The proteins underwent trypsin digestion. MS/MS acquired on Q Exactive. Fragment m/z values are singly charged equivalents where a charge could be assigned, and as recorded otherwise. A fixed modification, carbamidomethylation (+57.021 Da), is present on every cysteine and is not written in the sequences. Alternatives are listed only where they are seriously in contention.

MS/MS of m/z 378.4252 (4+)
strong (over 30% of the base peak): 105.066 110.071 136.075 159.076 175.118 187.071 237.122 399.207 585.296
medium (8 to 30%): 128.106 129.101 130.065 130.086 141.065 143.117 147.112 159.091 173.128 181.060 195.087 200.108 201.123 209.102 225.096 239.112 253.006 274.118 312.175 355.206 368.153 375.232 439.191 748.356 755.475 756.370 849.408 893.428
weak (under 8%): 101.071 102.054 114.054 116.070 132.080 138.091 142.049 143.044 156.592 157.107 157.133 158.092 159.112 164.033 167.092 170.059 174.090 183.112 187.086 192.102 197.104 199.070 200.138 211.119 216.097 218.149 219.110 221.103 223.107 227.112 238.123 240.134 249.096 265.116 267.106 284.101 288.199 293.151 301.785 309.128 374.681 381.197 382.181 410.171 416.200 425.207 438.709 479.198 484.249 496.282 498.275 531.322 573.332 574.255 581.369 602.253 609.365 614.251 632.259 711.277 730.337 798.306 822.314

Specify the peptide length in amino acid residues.
The peptide is 13 residues long.

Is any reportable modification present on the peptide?
No, none.

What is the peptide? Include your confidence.
SQDWTHGNSVSHR, firm

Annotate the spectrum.
101.071 (imm Q); 110.071 (imm H); 156.592 (y2 2+); 157.107 (y1-H2O); 158.092 (y1-NH3); 159.091 (imm W); 175.118 (y1); 199.070 (b2-NH3); 200.108 (y3 2+); 216.097 (b2); 309.128 (HGN internal); 312.175 (y2); 381.197 (y3-H2O); 382.181 (y3-NH3); 399.207 (y3); 438.709 (y8-NH3 2+); 498.275 (y4); 756.370 (y7); 893.428 (y8)

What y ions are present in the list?
y1, y2, y3, y4, y7 and y8.

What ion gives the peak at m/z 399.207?
m/z 399.207: y3, the last 3 residues (SHR), charge 1+.

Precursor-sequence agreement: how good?
theoretical_mz=378.4250; error=+0.5 ppm.